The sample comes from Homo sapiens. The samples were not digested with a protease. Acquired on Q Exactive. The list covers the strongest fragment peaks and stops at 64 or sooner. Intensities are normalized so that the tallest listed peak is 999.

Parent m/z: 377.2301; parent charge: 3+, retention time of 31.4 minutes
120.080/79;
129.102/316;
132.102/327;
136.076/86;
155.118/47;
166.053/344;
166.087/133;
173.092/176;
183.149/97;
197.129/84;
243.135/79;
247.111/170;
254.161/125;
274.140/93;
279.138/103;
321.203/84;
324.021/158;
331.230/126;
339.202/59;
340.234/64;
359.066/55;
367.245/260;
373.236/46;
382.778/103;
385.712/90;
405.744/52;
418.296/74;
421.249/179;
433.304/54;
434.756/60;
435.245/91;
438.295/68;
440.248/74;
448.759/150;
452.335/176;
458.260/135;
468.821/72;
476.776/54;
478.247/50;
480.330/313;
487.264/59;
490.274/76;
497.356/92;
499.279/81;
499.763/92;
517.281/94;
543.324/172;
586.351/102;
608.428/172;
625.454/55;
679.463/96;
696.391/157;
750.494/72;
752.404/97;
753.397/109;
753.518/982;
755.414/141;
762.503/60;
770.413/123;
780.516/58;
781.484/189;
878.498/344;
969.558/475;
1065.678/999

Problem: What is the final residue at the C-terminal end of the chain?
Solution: Methionine (M)

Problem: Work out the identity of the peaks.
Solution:
mz,ion
166.053,y1
173.092,y2-64
254.161,b2
274.140,y3-64
331.230,b6-18^2
340.234,b6^2
367.245,b3
438.295,b8-18^2
452.335,a4
458.260,y5-64
480.330,b4
608.428,b5
679.463,b6

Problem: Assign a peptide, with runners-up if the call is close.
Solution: RPLLKAITAM[+15.9949] 99%

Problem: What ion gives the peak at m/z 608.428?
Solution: m/z 608.428: b5, the first 5 residues (RPLLK), charge 1+.

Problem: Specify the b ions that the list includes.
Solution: b2, b3, b4, b5 and b6.

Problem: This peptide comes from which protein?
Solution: Probable ATP-dependent RNA helicase DDX27 (DDX27, Q96GQ7), residues 196 to 205.